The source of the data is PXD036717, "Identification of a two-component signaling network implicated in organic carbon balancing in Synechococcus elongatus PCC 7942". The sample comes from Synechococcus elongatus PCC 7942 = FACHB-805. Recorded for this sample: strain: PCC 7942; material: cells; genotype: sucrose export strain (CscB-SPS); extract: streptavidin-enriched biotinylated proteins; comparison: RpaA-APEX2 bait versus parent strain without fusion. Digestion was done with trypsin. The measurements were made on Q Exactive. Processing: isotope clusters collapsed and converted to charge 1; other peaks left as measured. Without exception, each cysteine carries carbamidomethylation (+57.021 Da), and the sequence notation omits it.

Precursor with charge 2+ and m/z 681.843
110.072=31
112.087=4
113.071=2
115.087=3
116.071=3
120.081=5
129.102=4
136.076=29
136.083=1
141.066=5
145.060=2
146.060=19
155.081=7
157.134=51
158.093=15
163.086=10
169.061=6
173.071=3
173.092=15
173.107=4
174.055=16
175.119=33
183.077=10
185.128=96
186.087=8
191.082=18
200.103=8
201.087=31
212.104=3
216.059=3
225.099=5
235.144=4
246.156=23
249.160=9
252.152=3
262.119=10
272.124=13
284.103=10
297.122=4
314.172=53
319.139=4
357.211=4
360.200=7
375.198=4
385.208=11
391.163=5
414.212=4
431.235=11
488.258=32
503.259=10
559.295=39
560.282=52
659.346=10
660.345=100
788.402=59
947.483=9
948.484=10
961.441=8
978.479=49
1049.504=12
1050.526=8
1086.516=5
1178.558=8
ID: LAEAW[Trp->Kynurenin]QTAGANAR [90%]
Modifications: oxidation to kynurenine on W5 | Chemical formula: C57H91N19O20 | Calculated monoisotopic mass: 1361.6688 Da | Explained intensity: 70% | Bond coverage: 11 of 12 | Protein: Band 7 protein (SEA0027, Q54704) | Position in protein: 332-344 | Precursor neutral mass: 1361.671 Da
Annotation:
110.072=31 = ?
112.087=4 = R-NH3 immonium
113.071=2 = ?
115.087=3 = ?
116.071=3 = ?
120.081=5 = ?
129.102=4 = ?
136.076=29 = ?
136.083=1 = ?
141.066=5 = ?
145.060=2 = ?
146.060=19 = ?
155.081=7 = int. TA-H2O
157.134=51 = a2
158.093=15 = y1-NH3
163.086=10 = ?
169.061=6 = ?
173.071=3 = ?
173.092=15 = int. TA
173.107=4 = ?
174.055=16 = ?
175.119=33 = y1
183.077=10 = int. AE-H2O
185.128=96 = b2
186.087=8 = int. AN
191.082=18 = ?
200.103=8 = int. AGA
201.087=31 = int. AE
212.104=3 = ?
216.059=3 = ?
225.099=5 = ?
235.144=4 = ?
246.156=23 = y2
249.160=9 = ?
252.152=3 = ?
262.119=10 = int. AW[Trp->Kynurenin]
272.124=13 = int. AEA
284.103=10 = ?
297.122=4 = ?
314.172=53 = b3
319.139=4 = int. W[Trp->Kynurenin]Q
357.211=4 = a4
360.200=7 = y3
375.198=4 = ?
385.208=11 = b4
391.163=5 = int. EAW[Trp->Kynurenin]
414.212=4 = y4-NH3
431.235=11 = y4
488.258=32 = y5
503.259=10 = ?
559.295=39 = y6
560.282=52 = ?
659.346=10 = ?
660.345=100 = y7
788.402=59 = y8
947.483=9 = ?
948.484=10 = ?
961.441=8 = y9-NH3
978.479=49 = y9
1049.504=12 = y10
1050.526=8 = ?
1086.516=5 = ?
1178.558=8 = y11